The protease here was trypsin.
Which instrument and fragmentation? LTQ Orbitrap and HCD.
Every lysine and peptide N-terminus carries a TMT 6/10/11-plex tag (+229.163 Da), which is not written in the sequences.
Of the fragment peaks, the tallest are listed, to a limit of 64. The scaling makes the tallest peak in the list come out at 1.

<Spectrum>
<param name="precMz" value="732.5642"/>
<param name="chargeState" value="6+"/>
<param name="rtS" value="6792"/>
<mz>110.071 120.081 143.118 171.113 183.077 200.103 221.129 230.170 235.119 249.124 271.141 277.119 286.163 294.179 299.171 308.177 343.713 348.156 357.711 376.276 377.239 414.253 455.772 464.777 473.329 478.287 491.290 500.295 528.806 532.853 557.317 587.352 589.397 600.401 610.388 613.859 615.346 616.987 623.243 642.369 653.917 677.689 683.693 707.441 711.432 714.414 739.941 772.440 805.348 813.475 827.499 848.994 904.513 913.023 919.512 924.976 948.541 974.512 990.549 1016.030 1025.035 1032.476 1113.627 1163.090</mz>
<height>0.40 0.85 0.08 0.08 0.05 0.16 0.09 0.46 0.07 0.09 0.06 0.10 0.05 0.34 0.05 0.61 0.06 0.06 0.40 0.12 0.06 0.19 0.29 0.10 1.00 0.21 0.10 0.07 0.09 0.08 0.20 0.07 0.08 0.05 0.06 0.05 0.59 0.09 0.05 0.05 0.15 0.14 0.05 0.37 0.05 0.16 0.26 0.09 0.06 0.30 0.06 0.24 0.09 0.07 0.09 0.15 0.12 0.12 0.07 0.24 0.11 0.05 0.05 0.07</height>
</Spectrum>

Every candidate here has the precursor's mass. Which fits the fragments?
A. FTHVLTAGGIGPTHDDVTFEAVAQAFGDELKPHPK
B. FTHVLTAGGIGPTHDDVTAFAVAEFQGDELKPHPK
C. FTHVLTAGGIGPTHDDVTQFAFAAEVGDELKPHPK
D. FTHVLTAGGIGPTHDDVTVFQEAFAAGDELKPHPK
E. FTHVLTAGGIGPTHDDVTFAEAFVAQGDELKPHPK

A, namely FTHVLTAGGIGPTHDDVTFEAVAQAFGDELKPHPK. The b and y ions that match come to 34 for A, 29 for B, 29 for C, 29 for D and 29 for E.

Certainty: 0.99
What each peak is: 110.071 immonium H, 120.081 immonium F, 143.118 internal GI-CO, 171.113 internal GI, 200.103 internal AQ, 221.129 internal TF-CO, 230.170 intact tag, 235.119 internal PH, 249.124 internal TF, 271.141 internal AQA, 277.119 internal FE, 299.171 b3-H2O(2+), 308.177 b3(2+), 348.156 internal FEA, 357.711 b4(2+), 376.276 y1, 377.239 b1, 414.253 b5(2+), 455.772 b6-H2O(2+), 464.777 b6(2+), 473.329 y2, 478.287 b2, 491.290 b7-H2O(2+), 500.295 b7(2+), 528.806 b8(2+), 532.853 y5(2+), 557.317 b9(2+), 587.352 a3, 589.397 y6(2+), 610.388 y3, 613.859 b10(2+), 615.346 b3, 616.987 b16(3+), 642.369 b11(2+), 653.917 y7(2+), 683.693 b18(3+), 707.441 y4, 711.432 y8(2+), 714.414 b4, 739.941 y9(2+), 813.475 y10(2+), 827.499 b5, 848.994 y11(2+), 904.513 y12-NH3(2+), 913.023 y12(2+), 924.976 b16(2+), 948.541 y13(2+), 974.512 b17(2+), 1016.030 b18-H2O(2+), 1025.035 b18(2+), 1113.627 b9, 1163.090 b20(2+)